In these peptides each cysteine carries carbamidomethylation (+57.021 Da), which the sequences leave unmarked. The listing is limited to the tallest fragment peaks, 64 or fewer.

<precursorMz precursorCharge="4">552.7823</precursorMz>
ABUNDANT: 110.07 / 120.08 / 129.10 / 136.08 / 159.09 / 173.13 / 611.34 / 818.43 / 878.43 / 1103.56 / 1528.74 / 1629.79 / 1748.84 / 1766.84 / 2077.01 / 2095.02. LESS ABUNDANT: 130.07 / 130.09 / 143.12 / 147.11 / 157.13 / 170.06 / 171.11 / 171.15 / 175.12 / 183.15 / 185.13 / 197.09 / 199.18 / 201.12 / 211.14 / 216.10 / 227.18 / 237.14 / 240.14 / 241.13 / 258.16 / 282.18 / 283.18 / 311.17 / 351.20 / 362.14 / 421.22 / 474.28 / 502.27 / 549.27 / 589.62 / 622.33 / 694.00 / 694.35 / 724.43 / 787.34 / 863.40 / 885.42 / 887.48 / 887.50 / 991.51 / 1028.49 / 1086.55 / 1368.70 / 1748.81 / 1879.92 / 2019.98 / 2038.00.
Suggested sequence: IGGTLHTCALRPM[Oxidation]FIYGER
Est. probability: 0.55
Runners-up: anything else - 0.45
Fragment annotation:
110.07 immonium H
120.08 immonium F
136.08 immonium Y
143.12 a2
157.13 int(AL-CO)
171.11 b2
175.12 y1
185.13 int(AL)
216.10 int(GGT)
311.17 b4-H2O
589.62 y14^3
1028.49 y8
1368.70 y11
1528.74 y12
1629.79 y13
1748.84 y14-H2O
1766.84 y14
1879.92 y15
2019.98 y17-H2O
2038.00 y17
2077.01 y18-H2O
2095.02 y18

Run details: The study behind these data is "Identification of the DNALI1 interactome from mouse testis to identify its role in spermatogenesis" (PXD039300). This sample is of Mus musculus origin. Experimental condition: material: testis; genotype: wild type; treatment: anti-DNALI1 immunoprecipitation; extract: anti-DNALI1 immunoprecipitate; method: Orbitrap Fusion HCD DDA. Proteins were subjected to digestion with trypsin. Processing: isotope clusters collapsed and converted to charge 1; other peaks left as measured.